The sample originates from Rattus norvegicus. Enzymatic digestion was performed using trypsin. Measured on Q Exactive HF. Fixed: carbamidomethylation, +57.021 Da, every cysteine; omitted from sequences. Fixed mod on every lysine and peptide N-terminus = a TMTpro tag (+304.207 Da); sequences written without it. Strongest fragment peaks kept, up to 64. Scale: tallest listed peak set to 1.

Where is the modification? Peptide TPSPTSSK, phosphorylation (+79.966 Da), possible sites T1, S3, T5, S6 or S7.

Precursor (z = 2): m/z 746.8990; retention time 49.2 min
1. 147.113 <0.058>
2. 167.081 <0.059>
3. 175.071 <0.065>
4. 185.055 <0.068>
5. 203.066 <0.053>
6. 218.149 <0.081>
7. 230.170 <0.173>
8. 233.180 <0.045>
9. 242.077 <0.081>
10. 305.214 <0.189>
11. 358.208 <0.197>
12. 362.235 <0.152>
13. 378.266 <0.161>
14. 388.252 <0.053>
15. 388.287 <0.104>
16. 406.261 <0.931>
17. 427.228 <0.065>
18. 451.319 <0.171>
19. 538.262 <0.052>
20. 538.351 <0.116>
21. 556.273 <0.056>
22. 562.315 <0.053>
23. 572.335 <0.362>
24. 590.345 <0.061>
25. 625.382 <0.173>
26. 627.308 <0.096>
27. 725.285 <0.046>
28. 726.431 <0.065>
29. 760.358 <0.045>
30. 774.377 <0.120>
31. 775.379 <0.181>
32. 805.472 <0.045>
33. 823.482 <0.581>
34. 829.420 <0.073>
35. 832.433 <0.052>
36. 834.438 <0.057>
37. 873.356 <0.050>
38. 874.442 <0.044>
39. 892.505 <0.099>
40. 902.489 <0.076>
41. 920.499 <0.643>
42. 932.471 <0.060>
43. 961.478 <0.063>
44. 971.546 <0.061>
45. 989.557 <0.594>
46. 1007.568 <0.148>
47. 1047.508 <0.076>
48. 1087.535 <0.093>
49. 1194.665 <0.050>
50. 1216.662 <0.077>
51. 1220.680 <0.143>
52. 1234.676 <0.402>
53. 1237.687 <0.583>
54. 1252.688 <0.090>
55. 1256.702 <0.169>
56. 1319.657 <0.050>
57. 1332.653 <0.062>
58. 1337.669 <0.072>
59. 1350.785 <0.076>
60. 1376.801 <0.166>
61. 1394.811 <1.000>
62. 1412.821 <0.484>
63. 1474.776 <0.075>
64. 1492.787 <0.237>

Judged by b1 at 406.261 and y7 at 1087.535, the fit is to S3 and not to T1. S3 accounts for y4 at 726.431 and y5 at 823.482, which T5 cannot do. Looking at y3 at 625.382, y4 at 726.431 and y5 at 823.482, the match is with S3, not with S6. Position of the modification: S3. Written out: TPS(+79.97)PTSSK.

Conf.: 99%
Peak labels:
ion	m/z
b1	406.261
y7-98	989.557
y5	823.482
b3-98	572.335
prec	1492.787
intact tag	305.214
y3	625.382
y1	451.319
a1	378.266
y2	538.351
y6-98	892.505
y7	1087.535
y4	726.431
y5-18	805.472